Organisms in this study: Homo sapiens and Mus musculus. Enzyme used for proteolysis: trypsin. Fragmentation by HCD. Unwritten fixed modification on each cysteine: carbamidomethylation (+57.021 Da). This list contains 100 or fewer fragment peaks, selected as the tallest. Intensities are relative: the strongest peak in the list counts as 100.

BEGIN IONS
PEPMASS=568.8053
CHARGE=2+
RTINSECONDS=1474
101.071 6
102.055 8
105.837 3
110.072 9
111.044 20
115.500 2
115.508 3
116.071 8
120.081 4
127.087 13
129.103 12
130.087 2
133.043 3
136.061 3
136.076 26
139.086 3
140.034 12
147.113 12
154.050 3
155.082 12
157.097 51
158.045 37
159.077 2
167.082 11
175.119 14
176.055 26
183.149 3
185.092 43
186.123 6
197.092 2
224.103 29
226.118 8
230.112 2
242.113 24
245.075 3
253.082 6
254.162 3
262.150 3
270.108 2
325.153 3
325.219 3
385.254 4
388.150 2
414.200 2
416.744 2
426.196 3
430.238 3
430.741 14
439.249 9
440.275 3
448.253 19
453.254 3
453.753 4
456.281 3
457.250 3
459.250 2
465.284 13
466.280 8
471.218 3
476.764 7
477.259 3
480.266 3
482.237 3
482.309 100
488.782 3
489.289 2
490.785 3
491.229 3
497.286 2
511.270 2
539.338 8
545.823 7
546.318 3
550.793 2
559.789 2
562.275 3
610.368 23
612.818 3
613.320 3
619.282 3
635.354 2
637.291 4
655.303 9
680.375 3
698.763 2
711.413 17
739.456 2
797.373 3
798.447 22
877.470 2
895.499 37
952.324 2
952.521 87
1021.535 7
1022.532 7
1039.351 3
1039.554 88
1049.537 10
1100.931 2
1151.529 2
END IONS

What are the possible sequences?
PSGPSTQPPLR (very high)

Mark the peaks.
175.119 [y1], 385.254 [y3], 482.309 [y4], 610.368 [y5], 711.413 [y6], 798.447 [y7], 895.499 [y8], 448.253 [y8²⁺], 952.521 [y9], 476.764 [y9²⁺], 1039.554 [y10], 185.092 [b2], 242.113 [b3], 426.196 [b5], 655.303 [b7], 465.284 [y4-NH3], 439.249 [y8-H2O²⁺], 1021.535 [y10-H2O], 1022.532 [y10-NH3], 511.270 [y10-H2O²⁺], 167.082 [b2-H2O], 224.103 [b3-H2O], 637.291 [b7-H2O], 157.097 [a2], 127.087 [int GP-CO], 155.082 [int GP], 226.118 [int QP], 230.112 [int TQ], 414.200 [int PSTQ], 101.071 [imm Q]

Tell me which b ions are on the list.
b2, b3, b5 and b7.

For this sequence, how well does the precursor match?
Error in ppm: -2.2 (calculated m/z 568.8066).